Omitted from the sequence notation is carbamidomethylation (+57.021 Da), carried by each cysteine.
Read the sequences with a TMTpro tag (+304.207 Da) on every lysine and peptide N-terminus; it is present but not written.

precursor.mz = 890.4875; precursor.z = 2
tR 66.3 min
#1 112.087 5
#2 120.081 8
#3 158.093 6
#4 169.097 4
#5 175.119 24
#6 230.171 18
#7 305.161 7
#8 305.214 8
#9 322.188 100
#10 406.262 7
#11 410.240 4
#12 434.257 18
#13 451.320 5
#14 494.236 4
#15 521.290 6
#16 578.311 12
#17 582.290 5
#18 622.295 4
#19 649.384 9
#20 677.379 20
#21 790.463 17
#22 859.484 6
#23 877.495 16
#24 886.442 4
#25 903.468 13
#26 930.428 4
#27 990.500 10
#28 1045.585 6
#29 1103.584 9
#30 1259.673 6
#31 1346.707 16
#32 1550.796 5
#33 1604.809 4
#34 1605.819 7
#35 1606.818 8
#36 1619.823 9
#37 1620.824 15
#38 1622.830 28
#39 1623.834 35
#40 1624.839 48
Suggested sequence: ESGVLSPALQGDFR, good
Modifications: only the fixed ones; Calculated mass: 1778.9488 Da; Error: +6.6 ppm; Explained intensity: 66%; Backbone bonds with an ion: 11 of 13; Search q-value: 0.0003; Observed mass: 1778.960 Da
What each peak is:
#1 112.087 5 (immonium R-NH3)
#2 120.081 8 (immonium F)
#3 158.093 6 (y1-NH3)
#4 169.097 4 (int. PA)
#5 175.119 24 (y1)
#6 230.171 18 (?)
#7 305.161 7 (y2-NH3)
#8 305.214 8 (intact tag)
#9 322.188 100 (y2)
#10 406.262 7 (a1)
#11 410.240 4 (int. PALQ)
#12 434.257 18 (b1)
#13 451.320 5 (?)
#14 494.236 4 (y4)
#15 521.290 6 (b2)
#16 578.311 12 (b3)
#17 582.290 5 (int. PALQGD)
#18 622.295 4 (y5)
#19 649.384 9 (a4)
#20 677.379 20 (b4)
#21 790.463 17 (b5)
#22 859.484 6 (b6-H2O)
#23 877.495 16 (b6)
#24 886.442 4 (y8-NH3)
#25 903.468 13 (y8)
#26 930.428 4 (?)
#27 990.500 10 (y9)
#28 1045.585 6 (b8)
#29 1103.584 9 (y10)
#30 1259.673 6 (y12)
#31 1346.707 16 (y13)
#32 1550.796 5 (?)
#33 1604.809 4 (?)
#34 1605.819 7 (?)
#35 1606.818 8 (?)
#36 1619.823 9 (?)
#37 1620.824 15 (?)
#38 1622.830 28 (?)
#39 1623.834 35 (?)
#40 1624.839 48 (?)

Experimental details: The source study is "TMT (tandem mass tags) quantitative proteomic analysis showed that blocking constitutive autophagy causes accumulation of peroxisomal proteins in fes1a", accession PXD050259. This one is from Arabidopsis thaliana. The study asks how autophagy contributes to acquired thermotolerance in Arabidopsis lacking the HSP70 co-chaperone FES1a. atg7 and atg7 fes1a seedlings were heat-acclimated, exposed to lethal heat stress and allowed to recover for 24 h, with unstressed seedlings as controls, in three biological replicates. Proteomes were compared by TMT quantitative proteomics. The sample: material: seedlings; medium: MS solid medium. Cleaved with trypsin. Fragmentation: HCD; instrument: Q Exactive HF.